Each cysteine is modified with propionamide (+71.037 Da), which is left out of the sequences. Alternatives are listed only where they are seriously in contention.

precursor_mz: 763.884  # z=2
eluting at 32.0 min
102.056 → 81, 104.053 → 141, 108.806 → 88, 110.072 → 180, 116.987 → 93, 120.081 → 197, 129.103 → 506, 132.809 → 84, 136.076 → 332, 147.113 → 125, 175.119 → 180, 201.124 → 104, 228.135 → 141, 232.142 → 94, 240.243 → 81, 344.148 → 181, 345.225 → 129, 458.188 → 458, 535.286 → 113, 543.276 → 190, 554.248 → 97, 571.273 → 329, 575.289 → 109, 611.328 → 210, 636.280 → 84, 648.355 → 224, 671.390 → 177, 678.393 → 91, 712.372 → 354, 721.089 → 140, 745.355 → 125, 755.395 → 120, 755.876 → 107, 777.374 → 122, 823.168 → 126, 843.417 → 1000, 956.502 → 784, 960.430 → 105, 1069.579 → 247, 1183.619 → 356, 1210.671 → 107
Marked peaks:
- 175.119: y1 +R
- 232.142: y2 +G
- 345.225: y3 +L
- 611.328: y5 +HE
- 712.372: y6 +T
- 843.417: y7 +M
- 956.502: y8 +I
- 1069.579: y9 +L
- 535.286: y9++
- 1183.619: y10 +N
- 344.148: b3 +DDI
- 458.188: b4 +N
- 571.273: b5 +L
- 554.248: b5-NH3
- 543.276: a5
- 228.135: internal IN
- 102.056: imm. E
- 104.053: imm. M
- 110.072: imm. H
Leading candidate: DDINLIMTHELGR
How sure: 90%
Runners-up: n/a
PTMs: none
Chemical formula: C64H107N19O22S
Monoisotopic mass: 1525.7559 Da
Matched intensity: 62%
Cleavages seen: 9 of 12
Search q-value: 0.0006
Measured neutral mass: 1525.753 Da
Termini: one end was not made by the enzyme
Order taken from the database: D1-I3, H9-E10

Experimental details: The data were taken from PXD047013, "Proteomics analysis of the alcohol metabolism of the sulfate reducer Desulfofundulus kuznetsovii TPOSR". This one is from Desulfofundulus sp. TPOSR. Cleavage enzyme: trypsin. Fragmentation by HCD; spectra measured on Orbitrap Exploris 480.